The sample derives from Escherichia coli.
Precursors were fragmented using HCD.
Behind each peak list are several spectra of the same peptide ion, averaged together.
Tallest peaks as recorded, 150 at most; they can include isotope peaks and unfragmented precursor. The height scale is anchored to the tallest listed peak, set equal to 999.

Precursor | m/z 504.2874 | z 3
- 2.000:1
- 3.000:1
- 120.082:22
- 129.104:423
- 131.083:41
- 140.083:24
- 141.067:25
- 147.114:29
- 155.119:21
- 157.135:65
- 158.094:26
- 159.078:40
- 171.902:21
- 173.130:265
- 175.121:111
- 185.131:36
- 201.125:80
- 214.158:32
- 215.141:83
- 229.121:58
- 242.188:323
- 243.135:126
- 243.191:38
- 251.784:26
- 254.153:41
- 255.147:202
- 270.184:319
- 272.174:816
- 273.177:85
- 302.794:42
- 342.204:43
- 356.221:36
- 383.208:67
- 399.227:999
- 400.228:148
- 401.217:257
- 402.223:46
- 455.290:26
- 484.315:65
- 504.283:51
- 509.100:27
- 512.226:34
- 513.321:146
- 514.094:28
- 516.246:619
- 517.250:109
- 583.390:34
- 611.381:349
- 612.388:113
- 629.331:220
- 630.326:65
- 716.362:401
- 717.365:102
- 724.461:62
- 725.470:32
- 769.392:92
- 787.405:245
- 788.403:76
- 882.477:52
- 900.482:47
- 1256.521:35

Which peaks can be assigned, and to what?
399.227 -> b3 | 272.174 -> y2 | 516.246 -> y4 | 129.104 -> a1 | 716.362 -> y6 | 611.381 -> b5 | 242.188 -> a2 | 270.184 -> b2 | 173.130 -> int. SL-CO | 401.217 -> y3 | 787.405 -> y7 | 629.331 -> y5 | 255.147 -> y2-NH3 | 400.228 -> b3 13C | 243.135 -> int. LE | 612.388 -> b5 13C | 175.121 -> y1 | 517.250 -> y4 13C | 717.365 -> y6 13C | 769.392 -> y7-H2O | 273.177 -> y2 13C | 215.141 -> int. LE-CO | 201.125 -> int. SL | 788.403 -> y7 13C | 383.208 -> y3-H2O | 157.135 -> int. LA-CO | 630.326 -> y5 13C | 724.461 -> b6 | 229.121 -> int. LD | 882.477 -> y8-H2O | 900.482 -> y8 | 402.223 -> y3 13C | 342.204 -> int. EIV | 131.083 -> int. AS-CO | 159.078 -> int. AS | 243.191 -> a2 13C | 185.131 -> int. LA | 356.221 -> int. LEI | 583.390 -> a5 | 725.470 -> b6 13C | 455.290 -> int. LEIV | 158.094 -> y1-NH3 | 141.067 -> int. AS-H2O

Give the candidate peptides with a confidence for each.
#1 (cam)-VLEIVLASLDEPR (confidence 99%)

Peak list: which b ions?
b2, b3, b5 and b6.

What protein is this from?
Catabolite repressor/activator (cra, P0ACP1), residues 300 to 312.

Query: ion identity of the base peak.
Identity of m/z 399.227: b3 - the first 3 residues (VLE), charge 1+.